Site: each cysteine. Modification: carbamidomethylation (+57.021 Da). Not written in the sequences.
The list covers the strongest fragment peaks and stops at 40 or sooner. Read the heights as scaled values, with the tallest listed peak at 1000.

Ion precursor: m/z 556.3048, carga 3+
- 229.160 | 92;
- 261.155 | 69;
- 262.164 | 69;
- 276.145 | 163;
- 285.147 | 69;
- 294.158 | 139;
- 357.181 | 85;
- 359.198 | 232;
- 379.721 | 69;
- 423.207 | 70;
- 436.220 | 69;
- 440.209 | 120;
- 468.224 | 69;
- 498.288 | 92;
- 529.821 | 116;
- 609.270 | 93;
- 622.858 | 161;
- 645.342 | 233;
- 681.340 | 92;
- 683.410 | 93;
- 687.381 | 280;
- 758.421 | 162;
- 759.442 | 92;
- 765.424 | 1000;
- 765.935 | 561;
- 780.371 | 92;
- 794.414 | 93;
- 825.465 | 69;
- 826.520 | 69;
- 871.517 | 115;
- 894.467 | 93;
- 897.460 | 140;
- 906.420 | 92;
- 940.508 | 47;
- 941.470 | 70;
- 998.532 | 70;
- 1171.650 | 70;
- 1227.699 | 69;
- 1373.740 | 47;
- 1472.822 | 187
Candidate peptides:
1) HGVEGEGIILFRPSR [very likely]
Modifications: none | Elemental formula: C74H119N23O21 | Calculated monoisotopic mass: 1665.8951 Da | Precursor mass error: -1.5 ppm | Matched intensity: 58% | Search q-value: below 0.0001 | Observed mass: 1665.893 Da | Order not shown by the fragments: G5-E6, G7-R12, P13-R15
Identified fragments: [(276.145, "b3-H2O"), (294.158, "b3"), (359.198, "y3"), (379.721, "y6-NH3²⁺"), (423.207, "b4"), (498.288, "y4-NH3"), (529.821, "y9²⁺"), (609.270, "b6"), (622.858, "y11²⁺"), (645.342, "y5-NH3"), (687.381, "y12²⁺"), (758.421, "y6-NH3"), (765.424, "y14²⁺"), (871.517, "y7-NH3"), (1227.699, "y11-NH3"), (1373.740, "y12"), (1472.822, "y13")]

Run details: Source organism: Oncorhynchus mykiss. Recorded for this sample: material: posterior intestinal mucosa; treatment: mock exposure (sterile tryptic soya broth); time: 3 days post exposure; extract: FASP tryptic digest. Proteins were digested with trypsin. Note that the instrument was TripleTOF 5600.